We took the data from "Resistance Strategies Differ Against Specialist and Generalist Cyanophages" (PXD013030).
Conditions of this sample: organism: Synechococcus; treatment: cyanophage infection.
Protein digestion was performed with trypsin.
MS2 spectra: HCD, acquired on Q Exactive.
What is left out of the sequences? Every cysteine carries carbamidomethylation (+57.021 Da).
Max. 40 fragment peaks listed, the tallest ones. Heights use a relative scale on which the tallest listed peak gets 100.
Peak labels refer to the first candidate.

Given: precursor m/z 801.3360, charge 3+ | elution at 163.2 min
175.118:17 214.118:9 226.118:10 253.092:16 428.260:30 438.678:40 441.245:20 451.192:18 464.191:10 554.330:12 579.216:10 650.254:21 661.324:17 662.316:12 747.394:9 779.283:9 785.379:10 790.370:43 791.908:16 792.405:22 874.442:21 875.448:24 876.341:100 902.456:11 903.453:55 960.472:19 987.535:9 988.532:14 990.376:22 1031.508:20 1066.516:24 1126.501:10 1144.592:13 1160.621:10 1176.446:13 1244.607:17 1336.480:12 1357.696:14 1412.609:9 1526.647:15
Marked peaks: 175.118 y1 +R, 464.191 y3 +EC, 579.216 y4 +D, 650.254 y5 +A, 876.341 y7 +PE, 438.678 y7++, 1176.446 y10 +DAN, 1336.480 y11 +C, 253.092 b2 +HD, 451.192 b4 +PT, 661.324 b6 +PL, 790.370 b7 +E, 903.453 b8 +L, 1066.516 b9 +Y, 1412.609 b12 +CDA, 1526.647 b13 +N
Best match: HDPTPLELYCDANPEADECR
Reliability: 0.99
Theoretical neutral mass: 2400.9951 Da; Precursor mass error: -3.7 ppm; Explained intensity: 54%; Bonds covered: 13 of 19